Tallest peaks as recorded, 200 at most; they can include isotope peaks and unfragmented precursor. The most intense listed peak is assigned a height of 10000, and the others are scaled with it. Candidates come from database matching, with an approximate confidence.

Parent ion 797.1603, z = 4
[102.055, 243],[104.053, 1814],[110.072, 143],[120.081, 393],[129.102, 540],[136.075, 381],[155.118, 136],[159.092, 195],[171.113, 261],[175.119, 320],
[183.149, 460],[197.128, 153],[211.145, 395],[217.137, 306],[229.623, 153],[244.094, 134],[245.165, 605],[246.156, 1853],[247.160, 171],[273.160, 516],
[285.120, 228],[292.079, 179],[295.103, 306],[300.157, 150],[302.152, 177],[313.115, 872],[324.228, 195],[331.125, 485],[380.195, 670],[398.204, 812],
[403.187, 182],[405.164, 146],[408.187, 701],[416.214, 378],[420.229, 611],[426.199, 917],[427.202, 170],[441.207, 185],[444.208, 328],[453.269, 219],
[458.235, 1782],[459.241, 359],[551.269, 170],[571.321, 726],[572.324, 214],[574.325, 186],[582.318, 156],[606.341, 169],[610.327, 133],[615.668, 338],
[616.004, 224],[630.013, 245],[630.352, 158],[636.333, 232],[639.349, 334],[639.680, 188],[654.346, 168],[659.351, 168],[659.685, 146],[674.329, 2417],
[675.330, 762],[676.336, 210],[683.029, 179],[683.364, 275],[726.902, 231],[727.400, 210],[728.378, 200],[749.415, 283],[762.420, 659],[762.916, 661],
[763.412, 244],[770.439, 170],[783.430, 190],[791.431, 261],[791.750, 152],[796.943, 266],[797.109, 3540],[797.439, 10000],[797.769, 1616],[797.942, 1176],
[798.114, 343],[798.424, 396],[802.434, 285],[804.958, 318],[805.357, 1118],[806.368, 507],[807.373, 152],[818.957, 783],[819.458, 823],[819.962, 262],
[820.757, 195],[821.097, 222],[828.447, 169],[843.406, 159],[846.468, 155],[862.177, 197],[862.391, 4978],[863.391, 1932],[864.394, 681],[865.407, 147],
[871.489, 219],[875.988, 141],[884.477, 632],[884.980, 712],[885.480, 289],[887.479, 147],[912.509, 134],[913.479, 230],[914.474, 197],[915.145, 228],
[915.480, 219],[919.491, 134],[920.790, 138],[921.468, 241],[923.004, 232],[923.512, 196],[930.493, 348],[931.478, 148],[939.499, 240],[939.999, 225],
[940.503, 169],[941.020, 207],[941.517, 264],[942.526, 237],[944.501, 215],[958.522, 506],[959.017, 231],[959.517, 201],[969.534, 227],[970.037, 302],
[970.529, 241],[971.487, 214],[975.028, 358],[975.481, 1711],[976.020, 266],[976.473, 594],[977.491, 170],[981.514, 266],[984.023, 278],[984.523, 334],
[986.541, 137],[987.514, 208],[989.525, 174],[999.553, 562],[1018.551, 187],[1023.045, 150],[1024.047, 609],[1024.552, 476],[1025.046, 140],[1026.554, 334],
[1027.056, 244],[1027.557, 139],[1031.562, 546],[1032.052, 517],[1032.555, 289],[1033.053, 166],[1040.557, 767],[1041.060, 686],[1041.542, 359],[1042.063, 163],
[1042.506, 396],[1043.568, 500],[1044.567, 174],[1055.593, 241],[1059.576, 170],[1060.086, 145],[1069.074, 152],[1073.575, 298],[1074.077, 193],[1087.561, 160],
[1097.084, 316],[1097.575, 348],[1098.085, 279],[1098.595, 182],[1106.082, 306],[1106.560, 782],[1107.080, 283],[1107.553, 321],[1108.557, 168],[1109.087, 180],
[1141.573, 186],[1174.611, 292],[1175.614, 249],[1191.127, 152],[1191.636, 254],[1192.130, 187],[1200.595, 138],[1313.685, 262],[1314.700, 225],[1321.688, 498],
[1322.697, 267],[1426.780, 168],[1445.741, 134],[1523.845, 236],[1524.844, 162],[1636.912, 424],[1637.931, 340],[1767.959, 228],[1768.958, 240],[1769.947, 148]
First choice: EGGSIPIIEEMKRVLGADALMLGMCLPDAR
Estimated probability: 0.90
Elemental formula: C136H233N37O42S4
Calculated monoisotopic mass: 3184.6117 Da
Mass error: +0.1 ppm
Matched intensity: 36%
Taxon: Akkermansia muciniphila
Precursor neutral mass: 3184.612 Da
Residues whose order the peaks leave open: E1-G3, P6-I7, I8-A19, P27-D28
Peak assignments: 102.055 (a1) | 104.053 (imm M) | 171.113 (int(LG)) | 175.119 (y1) | 183.149 (int(IP-CO)) | 211.145 (int(IP)) | 229.623 (y4^2) | 244.094 (b3) | 246.156 (y2) | 247.160 (y2 isotope) | 292.079 (int(GMC)) | 300.157 (int(DAL)) | 302.152 (int(MLG)) | 313.115 (b4-H2O) | 324.228 (int(IPI)) | 331.125 (b4) | 403.187 (y7^2) | 405.164 (int(LGMC)) | 416.214 (a5) | 426.199 (b5-H2O) | 427.202 (b5-H2O isotope) | 441.207 (y4-NH3) | 444.208 (b5) | 453.269 (int(PIIE)) | 458.235 (y4) | 459.241 (y4 isotope) | 571.321 (y5) | 572.324 (y5 isotope) | 636.333 (b7-H2O) | 654.346 (b7) | 674.329 (y6) | 675.330 (y6 isotope) | 676.336 (y6 2nd isotope) | 749.415 (b8-H2O) | 846.468 (b16-H2O^2) | 862.391 (y8) | 863.391 (y8 isotope) | 864.394 (y8 2nd isotope) | 939.499 (b18-H2O^2) | 939.999 (b18-H2O^2 isotope) | 940.503 (b18-H2O^2 2nd isotope) | 975.481 (y9) | 981.514 (y27^3) | 984.023 (b19^2) | 984.523 (b19^2 isotope) | 1031.562 (b20-H2O^2) | 1032.052 (b20-NH3^2) | 1032.555 (b20-NH3^2 isotope) | 1033.053 (b20-NH3^2 2nd isotope) | 1040.557 (b20^2) | 1041.060 (b20^2 isotope) | 1097.084 (b21-H2O^2) | 1106.082 (b21^2) | 1191.127 (b23^2) | 1191.636 (b23^2 isotope) | 1192.130 (b23^2 2nd isotope)

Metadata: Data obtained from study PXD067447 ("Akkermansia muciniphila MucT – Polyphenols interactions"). Sample from Akkermansia muciniphila ATCC BAA-835. Sample details: strain: MucT (ATCC BAA-835); material: cells; medium: basal medium; treatment: vehicle control; time: 21 h. The digest was prepared with trypsin. The measurements used Orbitrap Exploris 480 as the mass spectrometer and HCD for fragmentation.